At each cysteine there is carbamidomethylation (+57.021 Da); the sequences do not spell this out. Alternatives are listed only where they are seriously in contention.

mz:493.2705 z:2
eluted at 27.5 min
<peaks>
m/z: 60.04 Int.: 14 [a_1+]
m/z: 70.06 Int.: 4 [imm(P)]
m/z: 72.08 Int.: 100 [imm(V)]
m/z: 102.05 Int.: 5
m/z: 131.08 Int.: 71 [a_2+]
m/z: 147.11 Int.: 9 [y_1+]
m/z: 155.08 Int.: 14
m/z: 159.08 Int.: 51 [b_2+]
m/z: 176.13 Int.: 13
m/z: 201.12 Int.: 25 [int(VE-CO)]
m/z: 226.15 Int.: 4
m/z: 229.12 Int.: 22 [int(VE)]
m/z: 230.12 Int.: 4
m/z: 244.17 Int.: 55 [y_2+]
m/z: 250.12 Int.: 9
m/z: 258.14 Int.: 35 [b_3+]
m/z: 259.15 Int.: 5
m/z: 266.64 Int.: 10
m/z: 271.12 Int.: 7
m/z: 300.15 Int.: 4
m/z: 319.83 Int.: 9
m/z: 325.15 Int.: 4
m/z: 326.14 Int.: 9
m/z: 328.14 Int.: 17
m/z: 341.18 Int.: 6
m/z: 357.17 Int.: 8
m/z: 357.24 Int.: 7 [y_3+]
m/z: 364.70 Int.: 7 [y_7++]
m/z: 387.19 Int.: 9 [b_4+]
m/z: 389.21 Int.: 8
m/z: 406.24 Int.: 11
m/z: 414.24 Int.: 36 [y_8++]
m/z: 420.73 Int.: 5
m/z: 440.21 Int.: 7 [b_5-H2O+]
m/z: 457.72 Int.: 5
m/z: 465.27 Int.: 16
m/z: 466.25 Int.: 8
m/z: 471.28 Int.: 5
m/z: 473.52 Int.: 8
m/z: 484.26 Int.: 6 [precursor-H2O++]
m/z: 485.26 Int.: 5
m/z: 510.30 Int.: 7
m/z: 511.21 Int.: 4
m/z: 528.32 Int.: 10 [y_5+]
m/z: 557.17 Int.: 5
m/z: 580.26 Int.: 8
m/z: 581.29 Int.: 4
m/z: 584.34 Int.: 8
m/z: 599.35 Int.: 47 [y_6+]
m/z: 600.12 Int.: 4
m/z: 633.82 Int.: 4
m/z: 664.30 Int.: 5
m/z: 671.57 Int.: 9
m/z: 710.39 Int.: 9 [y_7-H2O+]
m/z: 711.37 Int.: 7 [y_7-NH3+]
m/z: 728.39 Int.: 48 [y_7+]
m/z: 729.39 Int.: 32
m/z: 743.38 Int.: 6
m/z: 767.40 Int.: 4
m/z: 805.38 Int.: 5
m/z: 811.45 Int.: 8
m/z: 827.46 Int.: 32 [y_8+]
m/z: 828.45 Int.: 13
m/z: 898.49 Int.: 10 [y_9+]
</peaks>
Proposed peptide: SAVEAGNLPK, 0.99
Formula: C42H72N12O15
Theoretical neutral mass: 984.5240 Da
Error: +2.5 ppm
Bond coverage: 8 of 9
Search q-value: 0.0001
Taxon: Haloferax mediterranei
Observed mass: 984.526 Da

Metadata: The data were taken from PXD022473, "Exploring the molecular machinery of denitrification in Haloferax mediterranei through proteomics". Sample: Haloferax mediterranei ATCC 33500. The sample: strain: R-4 (ATCC 33500); material: membrane fraction (detergent micelles); genotype: wild type; treatment: anaerobic with 50 mM nitrate (denitrifying); time: 6 days anaerobic incubation; medium: 20% salt water with 0.5% yeast extract; extract: Triton X-100 solubilised membrane proteins; method: reversed-phase peptide LC, positive ESI QTOF, Auto MS/MS. The enzyme used for digestion was trypsin. Fragmentation by CID.